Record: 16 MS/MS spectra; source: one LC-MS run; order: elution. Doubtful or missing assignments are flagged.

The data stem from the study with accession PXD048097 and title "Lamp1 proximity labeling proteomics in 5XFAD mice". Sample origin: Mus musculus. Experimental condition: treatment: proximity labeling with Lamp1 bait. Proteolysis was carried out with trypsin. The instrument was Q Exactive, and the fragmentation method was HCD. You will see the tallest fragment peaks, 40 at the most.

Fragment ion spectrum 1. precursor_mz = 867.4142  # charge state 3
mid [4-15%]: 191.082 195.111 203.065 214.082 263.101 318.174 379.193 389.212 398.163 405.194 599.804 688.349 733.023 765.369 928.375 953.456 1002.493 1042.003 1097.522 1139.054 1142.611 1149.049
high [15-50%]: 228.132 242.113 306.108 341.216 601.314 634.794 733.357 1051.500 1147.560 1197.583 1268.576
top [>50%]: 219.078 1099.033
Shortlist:
- M[Oxidation]ASPPPSGPPSAAHTPFHQSPVEEK isolated at M+1 | high
Peak identities: 191.08 a2, 195.11 int PP, 219.08 b2, 242.11 b3-CH4SO, 306.11 b3, 379.19 int SPPP, 405.19 y3, 601.31 y5, 688.35 y6, 765.37 y22^3, 953.46 y8, 1042.00 y20-NH3^2, 1099.03 y21^2, 1139.05 y22-NH3^2, 1147.56 y22^2, 1197.58 y10

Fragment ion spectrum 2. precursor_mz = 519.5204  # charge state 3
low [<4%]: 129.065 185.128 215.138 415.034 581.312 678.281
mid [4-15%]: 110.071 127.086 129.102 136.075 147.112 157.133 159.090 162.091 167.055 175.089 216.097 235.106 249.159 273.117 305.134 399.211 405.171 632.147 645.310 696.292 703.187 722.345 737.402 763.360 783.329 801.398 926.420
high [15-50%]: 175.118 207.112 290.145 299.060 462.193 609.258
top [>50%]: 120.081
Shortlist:
- FSSQEAASSFGDDR with an iron(III) ion in place of three protons (+52.911 Da) (unlocalised) | high
Peak identities: 120.08 imm. F, 175.12 y1, 207.11 a2, 216.10 int SQ, 235.11 b2, 273.12 y2-NH3, 290.15 y2, 305.13 y5^2, 405.17 y3, 462.19 y4, 609.26 y5, 632.15 b5, 678.28 y6-H2O, 696.29 y6, 703.19 b6, 783.33 y7

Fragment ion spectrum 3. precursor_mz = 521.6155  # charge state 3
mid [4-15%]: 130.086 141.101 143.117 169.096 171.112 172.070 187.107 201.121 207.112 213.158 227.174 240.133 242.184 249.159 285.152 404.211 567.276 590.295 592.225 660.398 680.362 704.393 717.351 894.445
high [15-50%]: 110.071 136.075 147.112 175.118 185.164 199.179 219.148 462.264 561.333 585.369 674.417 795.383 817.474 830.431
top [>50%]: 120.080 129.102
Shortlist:
- LKPAAC[Carbamidomethyl]TM[Oxidation]LVSSLR | high
Peak identities: 175.12 y1, 242.18 b2, 462.26 y4, 561.33 y5, 674.42 y6

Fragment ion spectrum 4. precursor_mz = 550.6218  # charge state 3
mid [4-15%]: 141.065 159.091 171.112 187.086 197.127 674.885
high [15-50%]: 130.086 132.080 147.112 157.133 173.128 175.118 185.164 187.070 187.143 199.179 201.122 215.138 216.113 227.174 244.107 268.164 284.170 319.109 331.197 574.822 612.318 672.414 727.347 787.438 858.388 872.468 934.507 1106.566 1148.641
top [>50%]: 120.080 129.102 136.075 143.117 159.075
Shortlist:
- DADSITLFDVQQK[Methyl]R | high
Peak identities: 120.08 imm. F, 159.08 a2, 175.12 y1, 187.07 b2, 574.82 y9^2, 672.41 y5, 674.89 y11^2, 787.44 y6, 934.51 y7, 1148.64 y9

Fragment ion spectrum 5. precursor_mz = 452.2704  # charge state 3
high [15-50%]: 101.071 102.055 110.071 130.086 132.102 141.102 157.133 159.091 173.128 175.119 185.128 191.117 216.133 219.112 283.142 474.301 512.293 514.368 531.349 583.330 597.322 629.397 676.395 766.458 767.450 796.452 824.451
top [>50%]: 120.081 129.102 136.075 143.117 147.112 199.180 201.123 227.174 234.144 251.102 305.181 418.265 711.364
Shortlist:
- DLK[Methyl]PENLLLASK | low
- D[Methyl]LKPENLLLASK | very low
- DLKPE[Methyl]NLLLASK | very low
The peaks do not settle the modification site.
Peak identities (first sequence): 102.06 imm. E, 129.10 y1-H2O, 130.09 y1-NH3, 147.11 y1, 201.12 a2, 216.13 y2-H2O, 234.14 y2, 305.18 y3, 418.27 y4, 531.35 y5, 597.32 b5, 711.36 b6, 796.45 a7, 824.45 b7

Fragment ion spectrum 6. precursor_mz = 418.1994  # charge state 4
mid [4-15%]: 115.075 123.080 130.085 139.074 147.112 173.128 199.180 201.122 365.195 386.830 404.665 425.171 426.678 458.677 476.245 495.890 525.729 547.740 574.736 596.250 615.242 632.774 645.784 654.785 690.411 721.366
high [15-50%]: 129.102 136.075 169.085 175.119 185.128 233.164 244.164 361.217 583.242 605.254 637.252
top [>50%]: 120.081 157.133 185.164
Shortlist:
- AILVDLEPGTM[Oxidation]DSVR with a calcium ion in place of two protons (+37.947 Da); the site is not settled | very low
- AILVDLEP[Oxidation]GTMDSVR and a calcium ion in place of two protons (+37.947 Da), position not fixed by the fragments | very low
The peaks do not settle the modification site.
Peak identities (first sequence): 157.13 a2, 175.12 y1, 185.13 b2, 361.22 y3, 476.25 y4, 605.25 y11-CH4SO^2, 637.25 y11^2

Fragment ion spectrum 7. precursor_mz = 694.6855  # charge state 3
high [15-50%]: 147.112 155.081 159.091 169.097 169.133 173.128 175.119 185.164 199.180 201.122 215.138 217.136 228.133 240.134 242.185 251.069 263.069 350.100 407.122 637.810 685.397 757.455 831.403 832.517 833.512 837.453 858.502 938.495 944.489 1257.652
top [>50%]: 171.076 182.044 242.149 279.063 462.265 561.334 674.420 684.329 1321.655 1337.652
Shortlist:
- DM[Dioxidation]AGLLKPAAC[Carbamidomethyl]TM[Oxidation]LVSSLR | low
Peak identities: 175.12 y1, 240.13 int PAA, 242.15 int AGL, 251.07 a2, 279.06 b2, 350.10 b3, 407.12 b4, 462.27 y4, 561.33 y5, 674.42 y6, 757.46 y7-CH4SO, 858.50 y8-CH4SO, 1257.65 y12-CH4SO, 1321.66 y12

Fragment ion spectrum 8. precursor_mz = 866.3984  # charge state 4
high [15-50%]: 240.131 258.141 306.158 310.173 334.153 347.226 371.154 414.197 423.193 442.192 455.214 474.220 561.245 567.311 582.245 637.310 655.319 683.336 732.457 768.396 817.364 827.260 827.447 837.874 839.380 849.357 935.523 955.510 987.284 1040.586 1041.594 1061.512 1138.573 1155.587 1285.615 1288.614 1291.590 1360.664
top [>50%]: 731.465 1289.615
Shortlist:
- KESESC[Trioxidation]DC[Carbamidomethyl]LQGFQLTHSLGGGTGSGM[Oxidation]GTLLISK | low
Peak identities: 240.13 b2-H2O, 258.14 b2, 347.23 y3, 474.22 b4, 561.25 b5, 731.47 y7, 827.26 b7, 935.52 y9, 987.28 b8

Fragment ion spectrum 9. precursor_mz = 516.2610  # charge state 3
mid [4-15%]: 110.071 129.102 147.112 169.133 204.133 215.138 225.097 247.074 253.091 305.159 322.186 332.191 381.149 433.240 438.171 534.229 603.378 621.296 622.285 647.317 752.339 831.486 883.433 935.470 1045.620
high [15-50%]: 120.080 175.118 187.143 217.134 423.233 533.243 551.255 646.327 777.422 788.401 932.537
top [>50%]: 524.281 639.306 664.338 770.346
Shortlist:
- N[Deamidated]HQGLLLMDTTFR | high
Peak identities: 110.07 imm. H, 120.08 imm. F, 175.12 y1, 225.10 a2, 247.07 int MD, 253.09 b2, 305.16 y2-NH3, 322.19 y2, 381.15 b3, 423.23 y3, 438.17 b4, 524.28 y4, 533.24 b5-H2O, 534.23 b5-NH3, 551.26 b5, 621.30 y5-H2O, 622.29 y5-NH3, 639.31 y5, 646.33 b6-H2O, 647.32 b6-NH3, 664.34 b6, 752.34 y6-H2O, 770.35 y6, 777.42 b7, 883.43 y7

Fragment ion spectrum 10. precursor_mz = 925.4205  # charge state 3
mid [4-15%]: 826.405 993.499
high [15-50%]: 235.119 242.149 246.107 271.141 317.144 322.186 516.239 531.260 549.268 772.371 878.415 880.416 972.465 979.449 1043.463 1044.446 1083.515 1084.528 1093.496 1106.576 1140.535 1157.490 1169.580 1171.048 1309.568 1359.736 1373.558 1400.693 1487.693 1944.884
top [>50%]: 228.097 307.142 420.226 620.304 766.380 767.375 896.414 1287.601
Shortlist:
- SSAAQAIHPGYGFLSENM[Oxidation]EFAELC[Carbamidomethyl]K isolated at M+1 | high
Peak identities: 228.10 b3-H2O, 235.12 int HP, 246.11 b3, 271.14 int AAQ, 307.14 y2, 317.14 b4, 322.19 int AIH, 420.23 y3, 516.24 b6, 531.26 y4-H2O, 549.27 y4, 620.30 y5, 766.38 b8, 767.38 y6, 896.41 y7, 979.45 y8-CH4SO, 1083.52 b11, 1084.53 b11 M+1, 1093.50 y9-CH4SO, 1140.54 b12, 1157.49 y9, 1287.60 b13, 1309.57 y11-CH4SO, 1373.56 y11, 1400.69 b14

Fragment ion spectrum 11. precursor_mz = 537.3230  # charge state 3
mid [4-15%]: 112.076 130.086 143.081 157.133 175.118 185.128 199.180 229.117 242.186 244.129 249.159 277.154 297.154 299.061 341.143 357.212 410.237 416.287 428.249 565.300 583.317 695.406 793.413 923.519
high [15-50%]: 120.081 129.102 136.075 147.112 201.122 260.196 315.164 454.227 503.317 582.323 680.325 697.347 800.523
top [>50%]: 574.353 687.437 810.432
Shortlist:
- DLKPENLLLASK[Formyl]LK | high
Peak identities: 129.10 y1-H2O, 130.09 y1-NH3, 147.11 y1, 157.13 int LA-CO, 185.13 int LA, 201.12 a2, 229.12 b2, 242.19 y2-H2O, 244.13 int SK[Formyl], 260.20 y2, 297.15 int ASK[Formyl]-H2O, 315.16 int ASK[Formyl], 341.14 int PEN, 357.21 b3, 416.29 y3, 428.25 int LASK[Formyl], 454.23 int PENL, 503.32 y4, 565.30 b5-H2O, 574.35 y5, 680.33 b6-NH3, 687.44 y6, 697.35 b6, 793.41 b7-NH3, 800.52 y7, 810.43 b7, 923.52 b8

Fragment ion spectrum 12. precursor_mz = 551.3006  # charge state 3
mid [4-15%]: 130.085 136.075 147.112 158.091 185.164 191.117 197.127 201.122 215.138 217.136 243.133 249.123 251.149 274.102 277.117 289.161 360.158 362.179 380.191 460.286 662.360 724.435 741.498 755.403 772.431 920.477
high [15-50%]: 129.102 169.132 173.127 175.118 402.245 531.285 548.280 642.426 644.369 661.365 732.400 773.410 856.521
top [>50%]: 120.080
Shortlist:
- HLEPALAFQ[Deamidated]LELNR | high
Peak identities: 120.08 imm. F, 158.09 y1-NH3, 175.12 y1, 215.14 int LE-CO, 243.13 int LE, 249.12 int FQ[Deamidated]-CO, 251.15 b2, 277.12 int FQ[Deamidated], 289.16 y2, 362.18 b3-H2O, 380.19 b3, 402.25 y3, 531.29 y4, 548.28 b5, 644.37 y5, 661.37 b6, 732.40 b7, 755.40 y6-H2O, 773.41 y6, 920.48 y7

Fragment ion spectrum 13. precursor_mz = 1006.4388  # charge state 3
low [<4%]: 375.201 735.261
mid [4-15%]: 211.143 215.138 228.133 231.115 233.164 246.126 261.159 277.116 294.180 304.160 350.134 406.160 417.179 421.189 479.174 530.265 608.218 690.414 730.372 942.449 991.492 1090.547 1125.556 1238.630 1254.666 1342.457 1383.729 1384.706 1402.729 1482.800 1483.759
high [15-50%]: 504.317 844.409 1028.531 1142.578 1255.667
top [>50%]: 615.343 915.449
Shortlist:
- SDFEEN[Deamidated]GSM[Oxidation]DNVC[Carbamidomethyl]LFLNLANDPTIER | moderate
- SDFEENGSM[Oxidation]DN[Deamidated]VC[Carbamidomethyl]LFLNLANDPTIER | very low
The peaks do not settle the modification site.
Peak identities (first sequence): 215.14 int TI, 228.13 int LN, 233.16 int LF-CO, 261.16 int LF, 277.12 int FE, 304.16 y2, 350.13 b3, 375.20 int FLN, 406.16 int FEE, 421.19 int C[Carbamidomethyl]LF, 479.17 b4, 608.22 b5, 615.34 y5, 730.37 y6, 844.41 y7, 915.45 y8, 1028.53 y9, 1125.56 y10-NH3, 1142.58 y10, 1238.63 y11-NH3, 1255.67 y11, 1342.46 b12, 1384.71 y12-H2O, 1402.73 y12

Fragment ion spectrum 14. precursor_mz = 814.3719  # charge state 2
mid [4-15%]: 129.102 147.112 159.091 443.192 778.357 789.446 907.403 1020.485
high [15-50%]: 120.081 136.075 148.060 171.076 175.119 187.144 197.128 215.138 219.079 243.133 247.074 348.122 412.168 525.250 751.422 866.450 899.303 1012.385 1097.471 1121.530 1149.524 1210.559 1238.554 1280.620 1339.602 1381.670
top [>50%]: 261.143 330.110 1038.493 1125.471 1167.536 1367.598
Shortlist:
- DMTLEGDDLILEIE plus a sodium ion in place of a proton (+21.982 Da), site not determined | high
Peak identities: 148.06 y1, 187.14 int TL-CO, 197.13 int TL-H2O, 215.14 int TL, 219.08 a2, 243.13 y2-H2O, 247.07 b2, 261.14 y2, 330.11 b3-H2O, 348.12 b3, 412.17 y3, 443.19 b4-H2O, 525.25 y4, 751.42 y6, 866.45 y7, 1020.49 y9-H2O, 1038.49 y9, 1149.52 y10-H2O, 1167.54 y10, 1280.62 y11, 1339.60 a12, 1367.60 b12, 1381.67 y12

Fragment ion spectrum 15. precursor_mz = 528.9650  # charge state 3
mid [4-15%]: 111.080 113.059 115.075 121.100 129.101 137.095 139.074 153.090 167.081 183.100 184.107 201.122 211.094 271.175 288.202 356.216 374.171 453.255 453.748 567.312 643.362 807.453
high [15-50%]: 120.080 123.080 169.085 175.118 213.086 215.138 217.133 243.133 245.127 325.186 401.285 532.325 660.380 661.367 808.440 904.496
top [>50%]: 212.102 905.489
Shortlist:
- ELIPNIPFQ[Deamidated]MLLR | high
Peak identities: 120.08 imm. F, 175.12 y1, 184.11 int PN-CO, 212.10 int PN, 215.14 a2, 217.13 int PF-CO, 243.13 b2, 245.13 int PF, 271.18 y2-NH3, 288.20 y2, 325.19 int IPN, 356.22 b3, 374.17 int PFQ[Deamidated], 401.29 y3, 532.33 y4, 567.31 b5, 661.37 y5, 808.44 y6, 905.49 y7

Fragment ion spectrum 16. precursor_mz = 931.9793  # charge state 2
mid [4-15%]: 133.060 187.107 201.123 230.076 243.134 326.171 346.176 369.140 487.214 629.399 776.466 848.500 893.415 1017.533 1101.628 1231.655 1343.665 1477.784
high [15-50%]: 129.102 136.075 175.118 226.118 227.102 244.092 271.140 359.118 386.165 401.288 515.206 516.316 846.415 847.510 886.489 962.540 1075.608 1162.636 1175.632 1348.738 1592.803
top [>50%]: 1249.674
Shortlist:
- K[Formyl]NDEVSSLDAFLDLIR | high
Peak identities: 129.10 a1, 175.12 y1, 187.11 int VS, 201.12 int SL, 230.08 int ND, 271.14 b2, 359.12 int NDE, 369.14 b3-NH3, 386.17 b3, 401.29 y3, 487.21 a4, 515.21 b4, 516.32 y4, 629.40 y5, 776.47 y6, 847.51 y7, 962.54 y8, 1075.61 y9, 1162.64 y10, 1231.66 y11-H2O, 1249.67 y11, 1348.74 y12, 1477.78 y13, 1592.80 y14